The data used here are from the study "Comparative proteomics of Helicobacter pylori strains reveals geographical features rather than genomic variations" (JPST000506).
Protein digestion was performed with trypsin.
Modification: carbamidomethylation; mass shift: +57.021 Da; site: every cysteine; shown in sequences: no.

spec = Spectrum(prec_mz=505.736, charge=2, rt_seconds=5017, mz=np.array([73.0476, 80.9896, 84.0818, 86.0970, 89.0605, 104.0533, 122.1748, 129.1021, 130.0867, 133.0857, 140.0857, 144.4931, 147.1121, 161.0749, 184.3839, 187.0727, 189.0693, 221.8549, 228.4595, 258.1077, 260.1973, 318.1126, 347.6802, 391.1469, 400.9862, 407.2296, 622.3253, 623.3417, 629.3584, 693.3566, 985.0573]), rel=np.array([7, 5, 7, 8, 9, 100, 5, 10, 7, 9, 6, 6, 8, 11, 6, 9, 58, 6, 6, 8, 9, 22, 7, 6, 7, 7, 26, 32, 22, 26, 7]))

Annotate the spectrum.
y1 +K 147.1121
y2 +L 260.1973
y3 +M[Oxidation] 407.2296
y5 +SQ 622.3253
y6 +A 693.3566
b2 +MG 189.0693
b3 +E 318.1126
y1-18 129.1021
y1-17 130.0867
y6-64 629.3584
a2 161.0749
internal-GE 187.0727
internal-GEA 258.1077
K-17 immonium 84.0818
L/I immonium 86.0970
M immonium 104.0533

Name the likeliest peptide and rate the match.
MGEASQM[Oxidation]LK
Posterior probability: 99%
Alternatives: none found

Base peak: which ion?
The peak at m/z 104.0533 is M immonium: the immonium ion of methionine.